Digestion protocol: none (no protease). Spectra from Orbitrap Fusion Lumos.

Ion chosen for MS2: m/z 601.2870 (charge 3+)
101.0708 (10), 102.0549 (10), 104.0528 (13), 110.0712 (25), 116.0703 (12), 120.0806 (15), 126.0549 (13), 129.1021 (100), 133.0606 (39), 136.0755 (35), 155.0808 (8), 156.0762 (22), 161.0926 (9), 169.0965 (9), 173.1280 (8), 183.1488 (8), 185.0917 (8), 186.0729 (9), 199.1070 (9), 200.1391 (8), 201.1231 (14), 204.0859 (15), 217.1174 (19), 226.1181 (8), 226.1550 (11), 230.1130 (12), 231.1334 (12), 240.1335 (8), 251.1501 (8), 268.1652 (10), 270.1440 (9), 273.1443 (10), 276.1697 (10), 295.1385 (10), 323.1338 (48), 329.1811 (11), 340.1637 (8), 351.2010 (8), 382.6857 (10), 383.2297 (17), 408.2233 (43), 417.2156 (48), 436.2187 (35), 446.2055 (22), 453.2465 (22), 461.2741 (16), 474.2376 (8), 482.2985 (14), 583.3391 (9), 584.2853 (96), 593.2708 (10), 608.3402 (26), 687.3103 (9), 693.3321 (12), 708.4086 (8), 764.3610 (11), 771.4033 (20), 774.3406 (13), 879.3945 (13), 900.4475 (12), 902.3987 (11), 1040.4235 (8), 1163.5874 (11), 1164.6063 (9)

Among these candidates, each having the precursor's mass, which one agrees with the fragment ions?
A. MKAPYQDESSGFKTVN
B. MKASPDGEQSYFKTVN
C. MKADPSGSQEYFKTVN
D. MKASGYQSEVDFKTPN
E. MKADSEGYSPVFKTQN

C, which is MKADPSGSQEYFKTVN. Per candidate, the matched b and y ions number 3 for A, 5 for B, 9 for C, 2 for D and 2 for E.

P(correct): 99%
Annotation: y1 = 133.0606 | y4 = 461.2741 | y5 = 608.3402 | y6 = 771.4033 | y7 = 900.4475 | b4 = 446.2055 | b7 = 687.3103 | b8 = 774.3406 | b9 = 902.3987 | immonium Q = 101.0708 | immonium E = 102.0549 | immonium M = 104.0528 | immonium F = 120.0806 | immonium Y = 136.0755